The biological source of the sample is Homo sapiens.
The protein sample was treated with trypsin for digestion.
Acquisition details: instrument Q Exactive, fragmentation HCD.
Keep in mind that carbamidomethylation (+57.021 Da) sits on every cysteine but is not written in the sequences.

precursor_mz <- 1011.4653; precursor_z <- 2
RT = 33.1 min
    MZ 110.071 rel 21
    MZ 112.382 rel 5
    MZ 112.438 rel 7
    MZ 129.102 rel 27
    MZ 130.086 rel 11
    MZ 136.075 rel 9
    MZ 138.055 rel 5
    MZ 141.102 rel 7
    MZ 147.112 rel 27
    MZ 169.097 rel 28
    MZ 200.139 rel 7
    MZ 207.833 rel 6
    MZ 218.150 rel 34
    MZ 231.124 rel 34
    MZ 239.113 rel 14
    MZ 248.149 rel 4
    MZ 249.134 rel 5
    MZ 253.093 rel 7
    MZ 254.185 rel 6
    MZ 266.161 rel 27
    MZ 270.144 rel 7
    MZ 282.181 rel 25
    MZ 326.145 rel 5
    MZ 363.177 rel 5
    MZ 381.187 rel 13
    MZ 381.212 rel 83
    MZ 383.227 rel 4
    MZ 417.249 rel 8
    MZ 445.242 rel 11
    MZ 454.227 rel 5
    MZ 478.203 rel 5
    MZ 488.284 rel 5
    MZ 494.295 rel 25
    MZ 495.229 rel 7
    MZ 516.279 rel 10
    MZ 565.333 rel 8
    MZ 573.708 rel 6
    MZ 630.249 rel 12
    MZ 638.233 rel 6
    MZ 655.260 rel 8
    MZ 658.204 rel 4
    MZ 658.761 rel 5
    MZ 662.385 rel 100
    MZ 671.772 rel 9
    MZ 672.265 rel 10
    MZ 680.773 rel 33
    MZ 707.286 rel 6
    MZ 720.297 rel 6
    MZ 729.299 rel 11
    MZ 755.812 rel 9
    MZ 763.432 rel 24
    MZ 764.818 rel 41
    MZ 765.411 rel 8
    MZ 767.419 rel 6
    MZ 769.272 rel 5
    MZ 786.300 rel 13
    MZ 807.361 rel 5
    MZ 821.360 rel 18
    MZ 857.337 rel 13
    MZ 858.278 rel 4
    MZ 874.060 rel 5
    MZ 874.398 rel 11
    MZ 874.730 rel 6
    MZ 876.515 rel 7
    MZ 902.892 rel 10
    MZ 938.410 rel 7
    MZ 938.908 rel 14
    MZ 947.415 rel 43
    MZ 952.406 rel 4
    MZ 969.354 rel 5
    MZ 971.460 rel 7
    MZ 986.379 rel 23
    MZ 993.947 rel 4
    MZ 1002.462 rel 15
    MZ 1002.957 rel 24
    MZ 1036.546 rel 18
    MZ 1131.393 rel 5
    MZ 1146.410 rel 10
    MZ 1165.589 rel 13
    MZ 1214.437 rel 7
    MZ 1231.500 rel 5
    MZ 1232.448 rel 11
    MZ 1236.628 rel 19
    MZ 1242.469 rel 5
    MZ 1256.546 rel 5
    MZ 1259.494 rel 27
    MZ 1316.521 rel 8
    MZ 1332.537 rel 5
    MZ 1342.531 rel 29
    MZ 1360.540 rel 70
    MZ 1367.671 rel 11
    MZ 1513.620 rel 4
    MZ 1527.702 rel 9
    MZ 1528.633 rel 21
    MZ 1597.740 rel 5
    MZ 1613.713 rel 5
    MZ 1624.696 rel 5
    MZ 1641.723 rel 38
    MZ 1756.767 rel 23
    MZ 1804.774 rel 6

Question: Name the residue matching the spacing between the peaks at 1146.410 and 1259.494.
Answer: Spacing 113.084 -> leucine or isoleucine (L/I), residue mass 113.084.

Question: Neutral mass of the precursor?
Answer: 2020.916 Da [(m/z − 1.00728) × 2].

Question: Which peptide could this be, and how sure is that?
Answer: KHNN(deam)CMAECLTPAIYAK
Match confidence: 85%
Close rivals: KHN(deam)NCMAECLTPAIYAK (15%)
The peaks do not settle the modification site.

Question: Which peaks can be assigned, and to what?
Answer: imm(H) 110.071 | y1-H2O 129.102 | y1-NH3 130.086 | imm(Y) 136.075 | internal-PA-CO 141.102 | y1 147.112 | internal-PA 169.097 | y2-H2O 200.139 | y2 218.150 | b2-H2O 248.149 | b2-NH3 249.134 | b2 266.161 | internal-TPA 270.144 | internal-PAI 282.181 | b3-NH3 363.177 | y3 381.212 | internal-LTPA 383.227 | internal-PAIY 445.242 | b4-NH3 478.203 | y4 494.295 | b4 495.229 | internal-PAIYA 516.279 | y5 565.333 | b9(2+) 573.708 | b10(2+) 630.249 | b5-NH3 638.233 | b5 655.260 | y6 662.385 | b11-H2O(2+) 671.772 | b11-NH3(2+) 672.265 | b11(2+) 680.773 | b12-H2O(2+) 720.297 | b12(2+) 729.299 | b13-H2O(2+) 755.812 | y7 763.432 | b13(2+) 764.818 | b6-NH3 769.272 | b6 786.300 | b14(2+) 821.360 | b7 857.337 | y8 876.515 | b15(2+) 902.892 | b16(2+) 938.410 | y16-NH3(2+) 938.908 | y16(2+) 947.415 | b8-NH3 969.354 | b8 986.379 | parent-H2O(2+) 1002.462 | parent-NH3(2+) 1002.957 | y9 1036.546 | b9 1146.410 | y10 1165.589 | a10 1231.500 | y11 1236.628 | b10-NH3 1242.469 | b10 1259.494 | a11 1332.537 | b11-H2O 1342.531 | b11 1360.540 | y12 1367.671 | y13 1527.702 | b13 1528.633 | a14 1613.713 | b14-NH3 1624.696 | b14 1641.723 | y15 1756.767 | b15 1804.774

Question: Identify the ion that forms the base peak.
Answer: The peak at m/z 662.385 comes from y6, that is, the last 6 residues (PAIYAK), charge 1+.

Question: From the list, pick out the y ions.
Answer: y1, y2, y3, y4, y5, y6, y7, y8, y9, y10, y11, y12, y13, y15 and y16.

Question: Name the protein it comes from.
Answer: Creatine kinase S-type, mitochondrial (CKMT2, P17540), residues 59 to 75.

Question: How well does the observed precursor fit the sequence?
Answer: The calculated m/z is 1011.4657, so the error is -0.4 ppm.